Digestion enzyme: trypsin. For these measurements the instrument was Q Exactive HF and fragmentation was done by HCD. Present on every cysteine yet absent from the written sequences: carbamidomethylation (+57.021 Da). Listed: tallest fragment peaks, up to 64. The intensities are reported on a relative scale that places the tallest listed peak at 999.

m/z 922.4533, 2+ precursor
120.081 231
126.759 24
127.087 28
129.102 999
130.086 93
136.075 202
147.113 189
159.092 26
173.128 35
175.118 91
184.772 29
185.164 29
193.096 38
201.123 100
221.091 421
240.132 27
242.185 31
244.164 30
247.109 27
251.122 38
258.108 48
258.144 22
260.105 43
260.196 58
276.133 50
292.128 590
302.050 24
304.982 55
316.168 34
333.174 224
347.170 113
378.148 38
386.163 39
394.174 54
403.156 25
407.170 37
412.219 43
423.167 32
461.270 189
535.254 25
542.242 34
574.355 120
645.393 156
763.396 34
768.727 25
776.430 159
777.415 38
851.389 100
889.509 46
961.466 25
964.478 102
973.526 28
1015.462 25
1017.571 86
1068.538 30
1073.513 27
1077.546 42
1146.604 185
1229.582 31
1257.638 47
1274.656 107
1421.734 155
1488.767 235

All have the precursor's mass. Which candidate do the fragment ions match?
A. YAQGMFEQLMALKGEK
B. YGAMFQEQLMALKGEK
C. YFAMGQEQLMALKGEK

Final answer: B, YGAMFQEQLMALKGEK. Compare the matched b and y ions: 9 for A, 14 for B and 10 for C.

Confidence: 99%
Matched peaks: 120.081 imm. F | 129.102 y1-H2O | 130.086 y1-NH3 | 136.075 imm. Y | 147.113 y1 | 193.096 a2 | 221.091 b2 | 242.185 internal LK | 258.108 internal QE | 258.144 y2-H2O | 260.105 internal GAM | 276.133 internal FQ | 292.128 b3 | 316.168 internal LMA | 333.174 y3 | 386.163 internal QEQ | 407.170 internal MFQ | 423.167 b4 | 461.270 y4 | 574.355 y5 | 645.393 y6 | 776.430 y7 | 889.509 y8 | 1017.571 y9 | 1146.604 y10 | 1257.638 y11-NH3 | 1274.656 y11 | 1421.734 y12
Likely co-fragmented peptide: DLKPSNLLLNTTCDLK [z=2] - 260.196 y2 | 535.254 y4 | 851.389 y7 | 964.478 y8 | 1488.767 y13